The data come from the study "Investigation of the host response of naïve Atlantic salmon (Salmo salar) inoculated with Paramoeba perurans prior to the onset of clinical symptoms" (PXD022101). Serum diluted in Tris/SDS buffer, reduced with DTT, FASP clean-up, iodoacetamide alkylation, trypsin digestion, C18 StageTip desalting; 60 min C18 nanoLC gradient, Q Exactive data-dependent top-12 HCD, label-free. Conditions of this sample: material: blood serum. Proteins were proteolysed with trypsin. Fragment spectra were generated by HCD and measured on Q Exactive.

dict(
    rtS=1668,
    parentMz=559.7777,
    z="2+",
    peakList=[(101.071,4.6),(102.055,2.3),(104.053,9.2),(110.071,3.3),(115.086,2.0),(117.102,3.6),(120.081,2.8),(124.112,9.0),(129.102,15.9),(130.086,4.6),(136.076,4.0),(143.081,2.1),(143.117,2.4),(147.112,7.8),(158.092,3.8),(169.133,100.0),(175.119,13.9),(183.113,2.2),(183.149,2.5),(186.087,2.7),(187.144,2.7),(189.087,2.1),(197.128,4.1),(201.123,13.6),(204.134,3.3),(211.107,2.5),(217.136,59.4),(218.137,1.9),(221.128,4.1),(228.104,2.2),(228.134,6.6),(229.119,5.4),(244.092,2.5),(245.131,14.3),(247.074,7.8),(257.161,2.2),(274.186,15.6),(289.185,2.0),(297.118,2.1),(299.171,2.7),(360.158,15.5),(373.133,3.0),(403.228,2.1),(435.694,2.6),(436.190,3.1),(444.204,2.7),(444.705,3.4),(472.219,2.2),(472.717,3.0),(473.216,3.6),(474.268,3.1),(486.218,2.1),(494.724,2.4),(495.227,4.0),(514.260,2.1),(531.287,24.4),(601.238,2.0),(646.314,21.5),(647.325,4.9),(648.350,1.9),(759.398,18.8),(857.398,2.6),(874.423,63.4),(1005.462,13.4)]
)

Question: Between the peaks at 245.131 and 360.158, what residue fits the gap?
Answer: Peak-to-peak difference 115.027; matches aspartate (D), residue mass 115.027.

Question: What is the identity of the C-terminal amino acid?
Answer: R, that is, arginine.

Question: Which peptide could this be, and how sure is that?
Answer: LMDIDQEVR
ID confidence: firm

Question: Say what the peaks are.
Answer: 175.119 [y1] | 274.186 [y2] | 403.228 [y3] | 531.287 [y4] | 646.314 [y5] | 759.398 [y6] | 874.423 [y7] | 1005.462 [y8] | 245.131 [b2] | 360.158 [b3] | 158.092 [y1-NH3] | 257.161 [y2-NH3] | 514.260 [y4-NH3] | 857.398 [y7-NH3] | 494.724 [y8-NH3++] | 217.136 [a2] | 201.123 [internal DI-CO] | 229.119 [internal DI] | 244.092 [internal DQ] | 247.074 [internal MD] | 373.133 [internal DQE] | 486.218 [internal IDQE] | 101.071 [imm(Q)] | 102.055 [imm(E)] | 104.053 [imm(M)] | 218.137 [a2 isotope]

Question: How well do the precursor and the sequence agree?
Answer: With a calculated m/z of 559.7792, the error comes to -2.6 ppm.

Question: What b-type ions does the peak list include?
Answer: b2 and b3.

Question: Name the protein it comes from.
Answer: Apolipoprotein B-100 (apoba, A0A1S3SQ44), residues 520 to 528.